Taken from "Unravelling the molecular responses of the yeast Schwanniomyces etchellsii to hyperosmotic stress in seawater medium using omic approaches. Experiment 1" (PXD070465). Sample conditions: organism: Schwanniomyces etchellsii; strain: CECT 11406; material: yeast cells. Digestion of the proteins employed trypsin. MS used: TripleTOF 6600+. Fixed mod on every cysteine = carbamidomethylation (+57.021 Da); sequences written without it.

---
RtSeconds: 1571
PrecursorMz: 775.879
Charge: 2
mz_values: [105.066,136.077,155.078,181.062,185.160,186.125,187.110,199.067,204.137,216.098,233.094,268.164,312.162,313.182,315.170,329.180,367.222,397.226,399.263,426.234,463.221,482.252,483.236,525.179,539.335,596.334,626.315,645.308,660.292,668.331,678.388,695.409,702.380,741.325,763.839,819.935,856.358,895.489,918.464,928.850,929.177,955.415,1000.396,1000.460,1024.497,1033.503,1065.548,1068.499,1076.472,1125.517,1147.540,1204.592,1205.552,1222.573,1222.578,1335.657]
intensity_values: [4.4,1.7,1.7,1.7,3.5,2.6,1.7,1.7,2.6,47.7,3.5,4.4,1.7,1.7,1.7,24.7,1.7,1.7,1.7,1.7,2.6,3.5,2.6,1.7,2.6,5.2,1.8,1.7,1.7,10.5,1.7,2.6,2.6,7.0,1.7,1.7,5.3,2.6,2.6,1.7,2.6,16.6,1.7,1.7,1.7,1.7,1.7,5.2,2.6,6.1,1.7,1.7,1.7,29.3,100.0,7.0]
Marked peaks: 136.077 (Imm-Y) | 186.125 (y2-H2O) | 187.110 (y2-NH3) | 199.067 (b2-NH3) | 204.137 (y2) | 216.098 (b2) | 268.164 (LPG internal) | 315.170 (y3-NH3) | 329.180 (b3) | 426.234 (b4) | 596.334 (b6) | 668.331 (y12++) | 678.388 (b7-NH3) | 695.409 (b7) | 741.325 (y6) | 856.358 (y7) | 955.415 (y8) | 1068.499 (y9) | 1125.517 (y10) | 1205.552 (y11-NH3) | 1222.578 (y11) | 1335.657 (y12)
Shortlist:
  SQLPGIVDDYMQGK, probability 0.99
Share of listed intensity explained: 72%
Cleavages seen: 8 of 13
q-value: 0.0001
Neutral mass: 1549.743 Da
Stretches of unproven order: S1-Q2, D9-Q12, G13-K14